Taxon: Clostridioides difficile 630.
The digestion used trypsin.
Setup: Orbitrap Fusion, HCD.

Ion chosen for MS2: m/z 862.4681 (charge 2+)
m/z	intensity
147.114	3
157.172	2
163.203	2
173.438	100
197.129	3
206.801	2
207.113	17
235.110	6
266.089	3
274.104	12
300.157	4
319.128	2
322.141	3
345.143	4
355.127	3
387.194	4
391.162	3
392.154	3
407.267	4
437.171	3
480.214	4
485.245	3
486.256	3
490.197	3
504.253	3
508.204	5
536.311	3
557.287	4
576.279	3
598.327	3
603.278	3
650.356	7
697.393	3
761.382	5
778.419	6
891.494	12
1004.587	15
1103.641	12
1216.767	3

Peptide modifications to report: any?
No, none to report.

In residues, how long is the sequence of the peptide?
Its length is 15 residues.

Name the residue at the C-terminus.
Lysine, i.e. K.

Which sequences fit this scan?
AYSGEIVILQNEFLK
P(correct): 0.99
Next best: none

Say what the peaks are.
147.114 y1; 207.113 a2; 235.110 b2; 274.104 internal SGE; 300.157 internal GEI; 322.141 b3; 391.162 internal NEF; 407.267 y3; 437.171 internal YSGE; 480.214 a5; 490.197 b5-H2O; 508.204 b5; 536.311 y4; 603.278 b6-H2O; 650.356 y5; 761.382 y6-NH3; 778.419 y6; 891.494 y7; 1004.587 y8; 1103.641 y9

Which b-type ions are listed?
b2, b3 and b5.

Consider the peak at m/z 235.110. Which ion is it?
The identity of the m/z 235.110 peak is b2: the first 2 residues (AY), charge 1+.

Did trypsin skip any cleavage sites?
No missed sites.

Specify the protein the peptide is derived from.
Tetracycline resistance protein Tn5397 (tetM, Q188V1), residues 308 to 322.